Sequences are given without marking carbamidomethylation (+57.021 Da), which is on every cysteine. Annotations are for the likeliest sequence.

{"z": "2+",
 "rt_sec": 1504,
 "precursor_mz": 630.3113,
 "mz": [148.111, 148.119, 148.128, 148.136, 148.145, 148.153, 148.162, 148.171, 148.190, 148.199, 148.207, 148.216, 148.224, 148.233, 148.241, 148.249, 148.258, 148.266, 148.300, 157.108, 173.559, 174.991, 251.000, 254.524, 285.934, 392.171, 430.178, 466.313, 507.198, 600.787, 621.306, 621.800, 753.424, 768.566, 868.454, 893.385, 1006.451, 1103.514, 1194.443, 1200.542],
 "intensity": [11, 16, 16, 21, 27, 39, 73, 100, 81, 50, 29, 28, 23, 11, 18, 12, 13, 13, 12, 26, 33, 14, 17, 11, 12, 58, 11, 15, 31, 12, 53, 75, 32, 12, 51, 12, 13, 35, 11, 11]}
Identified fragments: 392.171: y3 +CGR | 507.198: y4 +D | 893.385: y8 | 1103.514: y10 +PL | 466.313: b4 | 753.424: b7 +ATD | 868.454: b8 +D | 157.108: y1-H2O | 621.306: p-H2O++ | 621.800: p-NH3++
Top hit: RPLVATDDCGR, 99%
Mods: only the fixed ones
Error: -0.6 ppm
Explained intensity: 34%
Cleavages seen: 5 of 10
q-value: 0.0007
Observed mass: 1258.608 Da
Residues whose order the peaks leave open: P2-L3, A5-D7, C9-R11

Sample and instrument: The proteins underwent trypsin digestion. Spectrometer: Orbitrap Fusion.